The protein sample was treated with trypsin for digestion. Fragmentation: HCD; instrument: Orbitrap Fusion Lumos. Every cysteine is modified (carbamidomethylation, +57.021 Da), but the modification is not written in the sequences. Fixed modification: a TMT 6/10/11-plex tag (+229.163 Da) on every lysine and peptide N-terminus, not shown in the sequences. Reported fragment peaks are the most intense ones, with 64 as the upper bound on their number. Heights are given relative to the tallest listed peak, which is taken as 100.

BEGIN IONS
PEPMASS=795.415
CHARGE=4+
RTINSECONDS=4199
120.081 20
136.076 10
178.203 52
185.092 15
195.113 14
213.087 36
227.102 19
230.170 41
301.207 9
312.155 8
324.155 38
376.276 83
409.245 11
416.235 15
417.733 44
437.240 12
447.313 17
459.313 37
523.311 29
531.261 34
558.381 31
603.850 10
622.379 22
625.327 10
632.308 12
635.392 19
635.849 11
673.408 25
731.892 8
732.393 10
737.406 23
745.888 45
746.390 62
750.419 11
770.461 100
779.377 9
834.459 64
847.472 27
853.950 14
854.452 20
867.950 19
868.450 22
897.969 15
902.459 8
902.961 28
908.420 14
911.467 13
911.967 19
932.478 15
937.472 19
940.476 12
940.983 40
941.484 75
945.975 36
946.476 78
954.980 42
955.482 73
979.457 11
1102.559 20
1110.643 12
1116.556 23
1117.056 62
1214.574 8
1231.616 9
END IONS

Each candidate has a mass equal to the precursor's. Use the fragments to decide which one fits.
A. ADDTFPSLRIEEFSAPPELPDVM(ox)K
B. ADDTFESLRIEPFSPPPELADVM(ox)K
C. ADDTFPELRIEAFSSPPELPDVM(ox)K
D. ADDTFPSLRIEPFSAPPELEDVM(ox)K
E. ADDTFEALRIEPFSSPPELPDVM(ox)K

The answer is E.

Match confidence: firm
Explained peaks:
y1 +K 376.28
y2 +M(ox) 523.31
y3 +V 622.38
y4 +D 737.41
y5 +P 834.46
y5 2+ 417.73
y9 2+ 635.85
b1 +A 301.21
b2 +D 416.24
b3 +D 531.26
b4 +T 632.31
b5 +F 779.38
b6 +E 908.42
b7 +A 979.46
b11 2+ 745.89
b13 2+ +PF 867.95
b14 2+ +S 911.47
b15 2+ +S 954.98
b18 2+ +PPE 1116.56
y2-CH4SO 459.31
y3-CH4SO 558.38
y4-CH4SO 673.41
y5-CH4SO 770.46
y9-CH4SO 2+ 603.85
b9-NH3 1231.62
b14-H2O 2+ 902.46
b15-H2O 2+ 945.98
b15-NH3 2+ 946.48
int. SP 185.09
int. PP 195.11
int. PD 213.09
int. EP 227.10
int. PDV 312.16
int. PPE 324.16
int. PPEL 437.24
F immonium 120.08
tag ion 230.17
b11 2+ iso1 746.39
b13 2+ iso1 868.45
b14 2+ iso1 911.97
b15 2+ iso1 955.48